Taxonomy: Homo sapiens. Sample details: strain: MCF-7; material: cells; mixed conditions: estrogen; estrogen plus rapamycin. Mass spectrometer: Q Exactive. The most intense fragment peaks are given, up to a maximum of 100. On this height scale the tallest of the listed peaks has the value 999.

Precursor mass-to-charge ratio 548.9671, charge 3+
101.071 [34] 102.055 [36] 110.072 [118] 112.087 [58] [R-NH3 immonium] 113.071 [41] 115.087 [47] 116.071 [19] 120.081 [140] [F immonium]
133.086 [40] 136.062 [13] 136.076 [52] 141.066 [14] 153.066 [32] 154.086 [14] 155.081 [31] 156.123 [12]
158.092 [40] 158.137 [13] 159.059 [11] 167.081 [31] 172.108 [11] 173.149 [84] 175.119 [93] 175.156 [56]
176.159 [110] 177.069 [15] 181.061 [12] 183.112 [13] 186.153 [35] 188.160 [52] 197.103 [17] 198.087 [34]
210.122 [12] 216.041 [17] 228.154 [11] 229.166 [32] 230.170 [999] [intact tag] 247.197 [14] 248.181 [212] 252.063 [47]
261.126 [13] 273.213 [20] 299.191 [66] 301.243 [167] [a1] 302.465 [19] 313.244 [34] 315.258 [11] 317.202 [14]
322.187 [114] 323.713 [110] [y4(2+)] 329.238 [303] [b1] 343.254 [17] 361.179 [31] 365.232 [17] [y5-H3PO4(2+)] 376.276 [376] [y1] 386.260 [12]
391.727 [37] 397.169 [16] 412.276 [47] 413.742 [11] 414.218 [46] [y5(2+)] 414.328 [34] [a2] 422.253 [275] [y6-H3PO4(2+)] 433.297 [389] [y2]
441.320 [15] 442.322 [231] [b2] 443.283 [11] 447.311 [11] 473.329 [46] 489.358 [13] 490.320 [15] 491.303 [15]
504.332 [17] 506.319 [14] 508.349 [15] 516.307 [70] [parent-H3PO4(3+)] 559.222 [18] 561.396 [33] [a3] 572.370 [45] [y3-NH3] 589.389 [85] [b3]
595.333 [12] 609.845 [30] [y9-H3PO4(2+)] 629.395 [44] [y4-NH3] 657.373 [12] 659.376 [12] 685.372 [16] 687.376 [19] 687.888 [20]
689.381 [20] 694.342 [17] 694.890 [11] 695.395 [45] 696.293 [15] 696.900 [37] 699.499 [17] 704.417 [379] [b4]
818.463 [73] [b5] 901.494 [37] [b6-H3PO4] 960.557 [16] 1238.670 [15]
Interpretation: [+229.1629]-VLFDNT[+79.9663]GRGK[+229.1629] (prob. 99%)
Theoretical neutral mass: 1643.8802 Da; Error: -0.4 ppm; Backbone bonds with an ion: 8 of 9; Observed mass: 1643.879 Da; Residues whose order the peaks leave open: G7-R8